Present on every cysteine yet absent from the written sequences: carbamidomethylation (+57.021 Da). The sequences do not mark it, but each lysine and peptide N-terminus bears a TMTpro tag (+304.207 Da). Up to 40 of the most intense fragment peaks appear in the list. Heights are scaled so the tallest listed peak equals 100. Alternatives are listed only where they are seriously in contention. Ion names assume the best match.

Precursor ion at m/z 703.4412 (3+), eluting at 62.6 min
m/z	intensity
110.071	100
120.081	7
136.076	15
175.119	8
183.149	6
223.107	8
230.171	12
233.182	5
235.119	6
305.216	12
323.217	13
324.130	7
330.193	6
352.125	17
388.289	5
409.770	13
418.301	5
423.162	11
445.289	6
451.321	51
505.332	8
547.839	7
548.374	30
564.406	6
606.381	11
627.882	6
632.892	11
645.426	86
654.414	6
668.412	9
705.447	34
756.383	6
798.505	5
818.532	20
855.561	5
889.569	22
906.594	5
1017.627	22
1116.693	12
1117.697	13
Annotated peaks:
| m/z | ion |
|---|---|
| 451.32 | y1 |
| 548.37 | y2 |
| 645.43 | y3 |
| 323.22 | y3 2+ |
| 855.56 | y5 |
| 505.33 | b2 |
| 606.38 | b3 |
| 705.45 | b4 |
| 818.53 | b5 |
| 889.57 | b6 |
| 1017.63 | b7 |
| 1116.69 | b8 |
| 235.12 | int(HP) |
| 110.07 | Imm-H |
| 305.22 | intact tag |
| 1117.70 | b8 iso1 |
Putative IDs:
1) TVTVLAQVHPIPPK [confident, 99%]
Modified residues: only the fixed ones
Chemical formula: C86[13C]14H168N20[15N]4O24
Intensity explained: 70%
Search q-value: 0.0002

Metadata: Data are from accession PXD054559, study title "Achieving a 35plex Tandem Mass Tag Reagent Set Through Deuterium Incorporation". Source species: Homo sapiens. Digested with trypsin. The fragments were produced by HCD.